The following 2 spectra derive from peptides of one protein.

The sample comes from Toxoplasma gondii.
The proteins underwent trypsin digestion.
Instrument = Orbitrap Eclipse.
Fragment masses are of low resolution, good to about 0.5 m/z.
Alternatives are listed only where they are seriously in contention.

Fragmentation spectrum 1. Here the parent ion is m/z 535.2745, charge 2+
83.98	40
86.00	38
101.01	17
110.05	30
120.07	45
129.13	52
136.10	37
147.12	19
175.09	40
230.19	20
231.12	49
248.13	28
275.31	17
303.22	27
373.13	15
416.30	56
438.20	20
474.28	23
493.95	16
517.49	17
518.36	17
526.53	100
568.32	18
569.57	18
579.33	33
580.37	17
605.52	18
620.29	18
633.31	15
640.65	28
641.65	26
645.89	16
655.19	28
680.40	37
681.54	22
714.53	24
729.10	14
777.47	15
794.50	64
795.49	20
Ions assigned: {"175.09": "y1 +R", "303.22": "y2 +Q", "416.30": "y3 +I", "579.33": "y4 +Y", "680.40": "y5 +T", "794.50": "y6 +N", "373.13": "b3-NH3", "474.28": "b4-NH3", "101.01": "a1", "248.13": "a2", "526.53": "precursor-H2O 2+", "86.00": "L/I immonium", "120.07": "F immonium", "136.10": "Y immonium", "795.49": "y6 M+1"}
Shortlist:
  QFNTYIQR | 0.99

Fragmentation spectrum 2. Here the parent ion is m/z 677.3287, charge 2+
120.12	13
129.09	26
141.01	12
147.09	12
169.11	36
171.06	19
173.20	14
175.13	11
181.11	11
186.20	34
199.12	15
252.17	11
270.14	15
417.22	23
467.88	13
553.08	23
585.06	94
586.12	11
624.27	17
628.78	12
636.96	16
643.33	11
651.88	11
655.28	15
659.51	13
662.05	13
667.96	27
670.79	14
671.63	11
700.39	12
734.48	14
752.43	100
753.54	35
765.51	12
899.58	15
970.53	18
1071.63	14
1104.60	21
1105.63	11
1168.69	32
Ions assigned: {"147.09": "y1 +K", "752.43": "y6", "899.58": "y7 +M(ox)", "970.53": "y8 +A", "1071.63": "y9 +T", "1168.69": "y10 +P", "585.06": "y10 2+", "186.20": "b2 +GQ", "734.48": "y6-H2O", "169.11": "b2-NH3", "120.12": "F immonium", "753.54": "y6 M+1"}
Shortlist:
  GQPTAM(ox)PPTYFK | 0.99

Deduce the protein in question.
V-type proton ATPase subunit a (TGME49_232830, A0A125YQ93).

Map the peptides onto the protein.
QFNTYIQR (49-56), GQPTAMPPTYFK (411-422).

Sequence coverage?
The coverage comes to 20 of 909 residues, or 2%.